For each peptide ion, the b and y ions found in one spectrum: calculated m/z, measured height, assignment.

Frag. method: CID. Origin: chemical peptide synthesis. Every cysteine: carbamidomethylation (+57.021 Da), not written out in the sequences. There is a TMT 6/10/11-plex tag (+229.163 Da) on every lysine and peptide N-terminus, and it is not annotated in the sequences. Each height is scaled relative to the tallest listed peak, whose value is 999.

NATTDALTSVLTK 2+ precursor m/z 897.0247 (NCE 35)
344.213 120 b1
376.276 210 y1
415.250 120 b2
477.323 230 y2
516.298 110 b3
590.407 330 y3
617.346 80 b4
689.476 130 y4
732.373 999 b5
776.508 250 y5
803.410 300 b6
877.556 370 y6
916.494 250 b7
990.640 160 y7
1017.541 160 b8
1061.677 769 y8
1104.573 80 b9
1176.704 120 y9
1203.642 80 b10
1277.751 140 y10
1316.726 150 b11
1378.799 150 y11
1417.774 80 b12
1449.836 110 y12

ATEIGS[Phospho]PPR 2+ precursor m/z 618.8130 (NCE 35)
175.119 20 y1
272.172 20 y2
301.207 20 b1
369.224 999 y3
402.255 20 b2
531.298 110 b3
593.244 20 y5
644.382 40 b4
701.403 20 b5
706.328 30 y6
868.401 30 b6
936.419 20 y8
965.454 10 b7
1062.507 20 b8

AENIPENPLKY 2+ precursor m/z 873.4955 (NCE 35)
301.207 40 b1
430.250 140 b2
539.339 100 y2
544.293 500 b3
545.311 90 y7^2
652.423 20 y3
657.377 579 b4
749.476 290 y4
754.430 20 b5
782.959 749 b10^2
863.519 80 y5
883.472 80 b6
992.561 30 y6
997.515 190 b7
1089.614 999 y7
1094.568 10 b8
1202.698 70 y8
1207.652 60 b9
1316.741 90 y9
1445.784 40 y10

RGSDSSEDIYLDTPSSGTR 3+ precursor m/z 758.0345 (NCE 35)
323.180 130 b4^2
474.733 60 b7^2
507.252 20 y5
532.246 999 b8^2
548.767 10 y10^2
588.788 210 b9^2
604.305 240 y6
605.309 70 y11^2
645.352 40 b4
662.823 10 y12^2
670.320 310 b10^2
705.353 330 y7
726.862 180 b11^2
727.344 150 y13^2
784.375 609 b12^2
820.380 310 y8
834.899 170 b13^2
915.405 20 y17^2
926.942 10 b15^2
933.464 190 y9
948.458 20 b7
1049.492 20 b18^2
1063.485 60 b8
1096.527 140 y10
1176.569 70 b9
1209.611 100 y11
1324.638 10 y12
1339.633 30 b10
1627.745 20 y15